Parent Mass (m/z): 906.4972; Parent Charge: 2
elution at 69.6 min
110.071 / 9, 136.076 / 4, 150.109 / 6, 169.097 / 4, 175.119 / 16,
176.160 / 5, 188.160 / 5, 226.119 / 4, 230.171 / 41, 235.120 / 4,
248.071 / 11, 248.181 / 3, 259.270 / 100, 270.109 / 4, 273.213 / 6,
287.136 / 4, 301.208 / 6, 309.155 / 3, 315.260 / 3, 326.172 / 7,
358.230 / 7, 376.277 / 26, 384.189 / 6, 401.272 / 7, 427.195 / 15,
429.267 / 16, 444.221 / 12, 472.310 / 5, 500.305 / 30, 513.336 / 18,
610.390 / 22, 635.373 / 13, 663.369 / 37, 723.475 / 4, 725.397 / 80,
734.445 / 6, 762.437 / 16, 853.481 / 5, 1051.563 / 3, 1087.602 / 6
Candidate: [TMT6plex]-AGAAYVPLDPALPGDR 99%
Calculated monoisotopic mass: 1810.9780 Da; Bonds covered: 9 of 15; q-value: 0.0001; From protein: Surfactin synthase subunit 2 (srfAB, Q04747); Stretches of unproven order: P7-D9, P10-L12, P13-D15
Marked peaks: imm(Y) (136.076); internal PA (169.097); y1 (175.119); intact tag (230.171); internal PGD (270.109); a1 (273.213); b1 (301.208); internal PLD (326.172); b2 (358.230); a3 (401.272); y4-NH3 (427.195); b3 (429.267); y4 (444.221); a4 (472.310); b4 (500.305); a5 (635.373); b5 (663.369); y7 (725.397); a6 (734.445); b6 (762.437); b9 (1087.602)

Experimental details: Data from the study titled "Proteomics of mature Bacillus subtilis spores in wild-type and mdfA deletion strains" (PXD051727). The material is from Bacillus subtilis PY79. The sample: strain: PY79; material: mature spores; extract: high pH reversed-phase peptide fraction; fraction: 3. Proteolysis was carried out with trypsin. Acquisition instrument: Orbitrap Fusion.